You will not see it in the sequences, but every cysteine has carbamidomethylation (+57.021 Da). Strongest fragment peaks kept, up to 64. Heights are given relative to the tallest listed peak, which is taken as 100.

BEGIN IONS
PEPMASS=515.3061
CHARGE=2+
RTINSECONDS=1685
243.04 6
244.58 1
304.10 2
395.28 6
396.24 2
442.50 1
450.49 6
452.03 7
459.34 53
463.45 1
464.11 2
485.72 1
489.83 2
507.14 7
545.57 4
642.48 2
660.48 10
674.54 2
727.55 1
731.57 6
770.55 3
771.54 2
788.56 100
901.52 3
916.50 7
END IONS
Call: IKGGEIERK
Confidence: firm
Runners-up: none found
Mods: none
Molecular formula: C44H80N14O14
Calculated monoisotopic mass: 1028.5978 Da
Error: -0.2 ppm
Cleavages seen: 4 of 8
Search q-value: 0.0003
Protein: Neurogranin (NRGN, A0A6J0V4Q9)
Observed mass: 1028.598 Da
Order taken from the database: I1-K2, G4-E5, I6-E7, R8-K9
What each peak is:
| m/z | ion |
|---|---|
| 545.57 | y4 |
| 731.57 | y6 |
| 788.56 | y7 |
| 727.55 | b7 |
| 770.55 | y7-H2O |

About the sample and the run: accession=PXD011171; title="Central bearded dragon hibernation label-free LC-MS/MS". The biological material was derived from Pogona vitticeps. Proteins were cut into peptides with trypsin. Note that the instrument was Orbitrap Fusion Lumos. Fragment m/z values are accurate only to about 0.5.